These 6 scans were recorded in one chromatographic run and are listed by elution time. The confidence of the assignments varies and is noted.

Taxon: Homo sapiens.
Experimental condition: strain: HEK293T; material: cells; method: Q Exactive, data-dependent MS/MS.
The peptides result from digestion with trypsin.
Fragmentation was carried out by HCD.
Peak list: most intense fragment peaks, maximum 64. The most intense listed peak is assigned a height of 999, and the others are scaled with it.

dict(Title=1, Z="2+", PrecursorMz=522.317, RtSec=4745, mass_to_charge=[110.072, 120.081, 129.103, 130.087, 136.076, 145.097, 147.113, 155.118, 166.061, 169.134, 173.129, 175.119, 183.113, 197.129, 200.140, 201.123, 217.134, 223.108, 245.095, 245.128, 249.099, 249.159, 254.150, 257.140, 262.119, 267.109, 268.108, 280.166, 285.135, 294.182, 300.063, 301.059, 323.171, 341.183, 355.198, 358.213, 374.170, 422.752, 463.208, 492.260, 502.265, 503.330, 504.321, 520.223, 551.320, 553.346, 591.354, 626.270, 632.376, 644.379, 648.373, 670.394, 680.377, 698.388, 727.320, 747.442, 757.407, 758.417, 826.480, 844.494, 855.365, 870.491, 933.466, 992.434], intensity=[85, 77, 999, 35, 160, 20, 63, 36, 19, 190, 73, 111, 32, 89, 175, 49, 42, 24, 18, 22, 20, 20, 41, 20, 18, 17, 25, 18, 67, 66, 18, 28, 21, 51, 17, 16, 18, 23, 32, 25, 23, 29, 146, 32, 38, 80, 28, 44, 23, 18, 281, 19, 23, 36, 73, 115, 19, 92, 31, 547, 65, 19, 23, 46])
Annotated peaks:
- y1 +K, 147.11
- y2 +F, 294.18
- y4 +PL, 504.32
- y5 +S, 591.35
- y6 +G, 648.37
- y7 +V, 747.44
- y8 +P, 844.49
- y8++, 422.75
- b2 +AK, 200.14
- y1-H2O, 129.10
- y1-NH3, 130.09
- y8-H2O, 826.48
- b2-NH3, 183.11
- b3-NH3, 280.17
- int. PVG, 254.15
- int. PVGS, 341.18
- int. GSPL, 355.20
- int. PLF, 358.21
- int. PVGSPL, 551.32
- imm(F), 120.08
Candidate sequences:
1. AKPVGSPLFK (very high)
Cleavages seen: 7 of 9

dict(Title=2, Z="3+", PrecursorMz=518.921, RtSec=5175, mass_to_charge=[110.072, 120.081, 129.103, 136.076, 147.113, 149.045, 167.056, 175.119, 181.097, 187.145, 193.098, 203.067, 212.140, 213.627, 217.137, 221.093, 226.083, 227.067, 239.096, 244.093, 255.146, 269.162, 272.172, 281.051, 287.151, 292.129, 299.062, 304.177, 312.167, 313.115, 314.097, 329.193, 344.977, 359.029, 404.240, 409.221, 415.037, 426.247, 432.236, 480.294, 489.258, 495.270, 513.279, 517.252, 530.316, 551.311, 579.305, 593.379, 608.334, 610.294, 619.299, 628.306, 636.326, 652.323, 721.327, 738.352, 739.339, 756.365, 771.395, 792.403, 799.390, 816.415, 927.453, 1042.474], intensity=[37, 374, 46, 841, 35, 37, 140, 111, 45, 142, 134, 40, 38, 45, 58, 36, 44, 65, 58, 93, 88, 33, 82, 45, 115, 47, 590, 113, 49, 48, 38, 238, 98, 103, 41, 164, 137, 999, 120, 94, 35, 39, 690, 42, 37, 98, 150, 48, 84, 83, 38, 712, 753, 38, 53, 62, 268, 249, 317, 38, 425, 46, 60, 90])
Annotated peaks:
- y1 +R, 175.12
- y2 +P, 272.17
- y3 +G, 329.19
- y4 +P, 426.25
- y4++, 213.63
- y5 +S, 513.28
- y6 +D, 628.31
- y7 +Q, 756.37
- b2 +FR, 304.18
- b3 +Q, 432.24
- b4 +F, 579.31
- b5 +G, 636.33
- b6 +Y, 799.39
- b7 +Q, 927.45
- b8 +D, 1042.47
- y2-NH3, 255.15
- y3-NH3, 312.17
- y4-NH3, 409.22
- y5-H2O, 495.27
- y6-H2O, 610.29
- y7-H2O, 738.35
- y7-NH3, 739.34
- b2-NH3, 287.15
- b5-NH3, 619.30
- a3, 404.24
- a4, 551.31
- a5, 608.33
- a6, 771.40
- int. GY-CO, 193.10
- int. DS, 203.07
- int. GY, 221.09
- int. QD, 244.09
- int. YQ, 292.13
- int. RQFG, 489.26
- imm(F), 120.08
- imm(Y), 136.08
Candidate sequences:
1. FRQFGYQDSPGPR (very high)
Cleavages seen: 11 of 12

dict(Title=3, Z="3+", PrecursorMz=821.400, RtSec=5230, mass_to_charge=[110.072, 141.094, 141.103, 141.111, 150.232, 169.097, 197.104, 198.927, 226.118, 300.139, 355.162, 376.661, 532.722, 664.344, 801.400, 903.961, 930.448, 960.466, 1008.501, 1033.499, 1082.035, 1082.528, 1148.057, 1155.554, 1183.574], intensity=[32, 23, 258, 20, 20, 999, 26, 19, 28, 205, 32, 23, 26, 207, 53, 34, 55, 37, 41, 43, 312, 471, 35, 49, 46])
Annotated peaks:
- y6, 664.34
- y7 +H, 801.40
- y8 +E, 930.45
- y10 +PQ, 1155.55
- y16++, 903.96
- y18++ +MQ, 1033.50
- y19++ +P, 1082.04
- b2 +PA, 169.10
- b3 +M, 300.14
- a2, 141.10
- int. QP, 226.12
- int. PQE, 355.16
- imm(H), 110.07
- y19++ iso1, 1082.53
Candidate sequences:
1. PAMPMQQARPAQPQEHPFASSR (high)
Cleavages seen: 8 of 21

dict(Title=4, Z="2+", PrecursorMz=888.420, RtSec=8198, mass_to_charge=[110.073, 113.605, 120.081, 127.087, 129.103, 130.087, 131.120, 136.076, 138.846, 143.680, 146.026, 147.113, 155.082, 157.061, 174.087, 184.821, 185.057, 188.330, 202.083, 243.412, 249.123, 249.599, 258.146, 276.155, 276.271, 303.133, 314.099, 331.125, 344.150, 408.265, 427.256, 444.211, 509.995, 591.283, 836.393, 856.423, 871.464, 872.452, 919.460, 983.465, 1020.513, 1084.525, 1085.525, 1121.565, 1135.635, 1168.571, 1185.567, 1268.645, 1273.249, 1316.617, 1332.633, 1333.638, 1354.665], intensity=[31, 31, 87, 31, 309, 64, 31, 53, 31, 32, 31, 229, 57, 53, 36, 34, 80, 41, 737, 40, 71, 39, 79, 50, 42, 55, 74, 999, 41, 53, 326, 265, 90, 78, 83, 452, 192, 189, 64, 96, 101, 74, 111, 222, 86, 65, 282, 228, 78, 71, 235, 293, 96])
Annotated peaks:
- y1 +K, 147.11
- y2 +E, 276.16
- y6, 836.39
- y7 +F, 983.47
- y8 +T, 1084.53
- y9 +T, 1185.57
- y10 +F, 1332.63
- b2 +SN, 202.08
- b3 +E, 331.13
- b4 +L, 444.21
- b5 +F, 591.28
- y1-H2O, 129.10
- y1-NH3, 130.09
- y2-H2O, 258.15
- y8-CH4SO, 1020.51
- y9-CH4SO, 1121.57
- b2-NH3, 185.06
- b3-NH3, 314.10
- a2, 174.09
- a3, 303.13
- precursor-CH4SO++, 856.42
- int. FT, 249.12
- imm(F), 120.08
- y10 iso1, 1333.64
Candidate sequences:
1. SNELFTTFRQEM[+15.9949]EK (very high)
Cleavages seen: 9 of 13

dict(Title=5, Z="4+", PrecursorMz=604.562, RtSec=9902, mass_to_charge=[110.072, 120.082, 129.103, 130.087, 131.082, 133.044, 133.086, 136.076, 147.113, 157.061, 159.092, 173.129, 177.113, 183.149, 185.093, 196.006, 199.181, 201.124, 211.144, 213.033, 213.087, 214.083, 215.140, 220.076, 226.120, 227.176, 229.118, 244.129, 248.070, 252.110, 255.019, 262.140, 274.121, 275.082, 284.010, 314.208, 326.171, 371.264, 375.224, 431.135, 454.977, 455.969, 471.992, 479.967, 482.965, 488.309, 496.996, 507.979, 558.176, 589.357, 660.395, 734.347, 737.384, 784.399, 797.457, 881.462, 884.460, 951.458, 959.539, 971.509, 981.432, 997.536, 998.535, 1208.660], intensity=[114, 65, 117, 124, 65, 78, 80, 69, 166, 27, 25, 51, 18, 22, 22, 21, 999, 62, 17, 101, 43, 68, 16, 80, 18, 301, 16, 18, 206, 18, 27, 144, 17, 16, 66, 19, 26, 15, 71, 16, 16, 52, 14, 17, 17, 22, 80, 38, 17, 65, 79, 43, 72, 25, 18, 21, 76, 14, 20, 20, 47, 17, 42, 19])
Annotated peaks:
- y1 +K, 147.11
- y2 +D, 262.14
- y3 +L, 375.22
- y4 +L, 488.31
- y5 +T, 589.36
- y6 +A, 660.40
- y7 +H, 797.46
- y9 +NS, 998.54
- y11 +PL, 1208.66
- y17++, 971.51
- b2 +LL, 227.18
- b3 +S, 314.21
- y1-H2O, 129.10
- y1-NH3, 130.09
- y2-H2O, 244.13
- a2, 199.18
- int. LS-CO, 173.13
- int. PL-CO, 183.15
- int. LS, 201.12
- int. PL, 211.14
- int. TL, 215.14
- int. SC[+57.0215]-CO, 220.08
- int. LD, 229.12
- int. SC[+57.0215], 248.07
- int. C[+57.0215]GG, 275.08
- imm(H), 110.07
- imm(C(cam)), 133.04
- imm(Y), 136.08
- imm(W), 159.09
Candidate sequences:
1. LLSC[+57.0215]GGNWYRPLNSHATLLDK (very high)
Cleavages seen: 12 of 20

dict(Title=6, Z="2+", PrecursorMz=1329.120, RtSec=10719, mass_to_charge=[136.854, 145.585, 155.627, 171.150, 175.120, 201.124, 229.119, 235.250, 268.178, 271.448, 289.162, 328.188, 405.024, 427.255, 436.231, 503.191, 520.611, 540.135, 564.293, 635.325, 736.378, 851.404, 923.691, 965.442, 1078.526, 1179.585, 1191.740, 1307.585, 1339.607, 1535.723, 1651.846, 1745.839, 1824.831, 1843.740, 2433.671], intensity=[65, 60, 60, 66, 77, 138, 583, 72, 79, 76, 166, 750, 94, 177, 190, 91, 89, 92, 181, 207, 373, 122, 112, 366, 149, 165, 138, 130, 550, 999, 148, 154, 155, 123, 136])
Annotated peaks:
- y1 +R, 175.12
- y2 +N, 289.16
- y3 +F, 436.23
- y4 +Q, 564.29
- y5 +A, 635.33
- y6 +T, 736.38
- y7 +D, 851.40
- y8 +N, 965.44
- y9 +L, 1078.53
- y10 +T, 1179.59
- y11 +C[+57.0215], 1339.61
- y13 +PV, 1535.72
- y16 +SSN[+0.9840], 1824.83
- b2 +DL, 229.12
- b3 +V, 328.19
- b4 +V, 427.26
- a2, 201.12
Candidate sequences:
1. DLVVYENSSN[+0.9840]PVC[+57.0215]TLNDTAQFNR (low)
2. DLVVYENSSNPVC[+57.0215]TLNDTAQFNR isolated at M+1 (very low)
The extra dalton could be deamidation or an isotope peak.